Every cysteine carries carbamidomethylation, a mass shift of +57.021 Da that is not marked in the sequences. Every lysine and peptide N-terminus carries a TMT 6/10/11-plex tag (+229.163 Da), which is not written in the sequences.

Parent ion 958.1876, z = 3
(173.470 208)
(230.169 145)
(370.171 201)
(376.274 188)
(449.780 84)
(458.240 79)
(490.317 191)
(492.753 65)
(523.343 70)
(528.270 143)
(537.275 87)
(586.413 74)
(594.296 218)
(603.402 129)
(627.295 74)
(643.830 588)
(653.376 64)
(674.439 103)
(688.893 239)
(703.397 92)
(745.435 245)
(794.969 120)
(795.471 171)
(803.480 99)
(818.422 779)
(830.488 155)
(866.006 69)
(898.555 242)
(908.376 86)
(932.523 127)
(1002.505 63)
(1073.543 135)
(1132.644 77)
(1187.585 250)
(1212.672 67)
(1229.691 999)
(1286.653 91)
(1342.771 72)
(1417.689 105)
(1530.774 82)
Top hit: WSSLDPSANVMLIPSIEEAINK
Certainty: firm, 99%
Molecular formula: C123[13C]8H212N28[15N]2O39S
Explained intensity: 59%
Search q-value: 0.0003
Source protein: Folylpolyglutamate synthase (CTHT_0073840, G0SHY7)
Species: Chaetomium thermophilum
Fragment annotation: intact tag 230.169, PSAN internal 370.171, y1 376.274, NVML internal 458.240, y2 490.317, y3 603.402, PSIEEA internal 627.295, y4 674.439, b4 703.397, y5 803.480, b5 818.422, y6 932.523, b7 1002.505, b8 1073.543, y8 1132.644, b9 1187.585, y9-NH3 1212.672, y9 1229.691, b10 1286.653, y10 1342.771, b11 1417.689, b12 1530.774

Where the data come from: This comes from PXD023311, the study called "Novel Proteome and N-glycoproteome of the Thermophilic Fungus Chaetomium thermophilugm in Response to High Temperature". Material from Thermochaetoides thermophila was analysed. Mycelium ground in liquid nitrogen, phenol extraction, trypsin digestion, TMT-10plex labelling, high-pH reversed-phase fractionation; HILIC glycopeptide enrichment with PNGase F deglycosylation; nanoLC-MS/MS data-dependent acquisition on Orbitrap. Sample details: strain: CGMCC 3.17990; material: mycelium; medium: CCM medium; time: 3 days growth; temperature: 30, 50 and 55 °C mixed in one TMT set; fraction: 11. Proteolytic enzyme: trypsin. Spectra from Q Exactive Plus, fragmentation method HCD.